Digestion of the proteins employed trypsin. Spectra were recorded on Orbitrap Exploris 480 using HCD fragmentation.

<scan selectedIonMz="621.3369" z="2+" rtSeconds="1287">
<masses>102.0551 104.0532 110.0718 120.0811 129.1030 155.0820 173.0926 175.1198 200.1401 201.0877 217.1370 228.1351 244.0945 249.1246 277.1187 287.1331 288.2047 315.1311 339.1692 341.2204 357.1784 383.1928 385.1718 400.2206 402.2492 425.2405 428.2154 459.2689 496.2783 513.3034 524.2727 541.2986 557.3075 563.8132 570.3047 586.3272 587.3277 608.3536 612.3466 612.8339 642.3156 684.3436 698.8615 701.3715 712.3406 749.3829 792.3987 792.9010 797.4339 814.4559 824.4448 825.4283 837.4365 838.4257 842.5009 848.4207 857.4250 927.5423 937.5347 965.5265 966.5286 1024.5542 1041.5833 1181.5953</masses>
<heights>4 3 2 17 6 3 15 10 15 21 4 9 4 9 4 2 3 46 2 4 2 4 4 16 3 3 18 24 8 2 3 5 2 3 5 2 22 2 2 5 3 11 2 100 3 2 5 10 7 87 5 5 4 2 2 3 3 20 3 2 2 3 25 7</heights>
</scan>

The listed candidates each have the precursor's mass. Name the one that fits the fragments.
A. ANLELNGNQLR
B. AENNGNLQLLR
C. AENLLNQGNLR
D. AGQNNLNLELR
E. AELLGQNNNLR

Choice C, AENLLNQGNLR. b and y ions matched: 7 for A, 6 for B, 13 for C, 5 for D and 6 for E.

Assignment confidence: almost certain, 99%
Peak identities: 102.0551: imm(E) | 173.0926: a2 | 175.1198: y1 | 200.1401: int. NL-CO | 201.0877: b2 | 228.1351: int. NL | 244.0945: int. EN | 287.1331: a3 | 288.2047: y2 | 315.1311: b3 | 339.1692: int. ENL-H2O | 341.2204: int. NLL | 357.1784: int. ENL | 400.2206: a4 | 402.2492: y3 | 428.2154: b4 | 459.2689: y4 | 513.3034: a5 | 524.2727: b5-NH3 | 541.2986: b5 | 570.3047: y5-NH3 | 587.3277: y5 | 684.3436: y6-NH3 | 701.3715: y6 | 797.4339: y7-NH3 | 814.4559: y7 | 927.5423: y8 | 1024.5542: y9-NH3 | 1041.5833: y9